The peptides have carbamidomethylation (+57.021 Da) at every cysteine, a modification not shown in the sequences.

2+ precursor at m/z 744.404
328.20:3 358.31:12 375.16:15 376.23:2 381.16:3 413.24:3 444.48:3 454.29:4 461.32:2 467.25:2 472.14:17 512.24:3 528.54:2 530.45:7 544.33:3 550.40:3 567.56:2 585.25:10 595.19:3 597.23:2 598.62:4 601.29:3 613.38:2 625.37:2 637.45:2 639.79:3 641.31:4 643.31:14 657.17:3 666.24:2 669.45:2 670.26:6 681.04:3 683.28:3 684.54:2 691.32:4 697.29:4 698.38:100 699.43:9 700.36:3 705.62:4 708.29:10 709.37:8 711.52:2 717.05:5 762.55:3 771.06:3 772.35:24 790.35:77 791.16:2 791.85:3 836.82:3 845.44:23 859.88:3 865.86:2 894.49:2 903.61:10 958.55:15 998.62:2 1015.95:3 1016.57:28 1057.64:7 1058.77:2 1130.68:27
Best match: DESVVLFLLNPEL
Estimated probability: 99%
Not ruled out: none found
Chemical formula: C69H110N14O22
Calculated mass: 1486.7919 Da
Intensity explained: 72%
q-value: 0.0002
From protein: Uncharacterized protein C3D6.13c (SPBC3D6.13c, P87178)
Residues: 506-518
Observed mass: 1486.793 Da
Explained peaks: y3 = 358.31 | b4-H2O = 413.24 | y4-H2O = 454.29 | y4 = 472.14 | b5-H2O = 512.24 | y5 = 585.25 | b6-H2O = 625.37 | b6 = 643.31 | y6 = 698.38 | y6 isotope = 699.43 | b7-H2O = 772.35 | b7 = 790.35 | b7 isotope = 791.16 | y7 = 845.44 | b8 = 903.61 | y8 = 958.55 | b9-H2O = 998.62 | b9 = 1016.57 | y9 = 1057.64 | y9 isotope = 1058.77 | b10 = 1130.68

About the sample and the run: Sample: Schizosaccharomyces pombe OY26. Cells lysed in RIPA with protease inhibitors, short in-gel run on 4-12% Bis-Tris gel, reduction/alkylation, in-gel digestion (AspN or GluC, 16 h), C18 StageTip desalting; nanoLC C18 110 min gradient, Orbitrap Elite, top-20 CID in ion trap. Conditions of this sample: strain: oy26; material: whole cell lysate; extract: in-gel digest with AspN. Cleaved with Asp-N. These are CID spectra acquired on LTQ Orbitrap Elite. Fragment masses are of low resolution, good to about 0.5 m/z.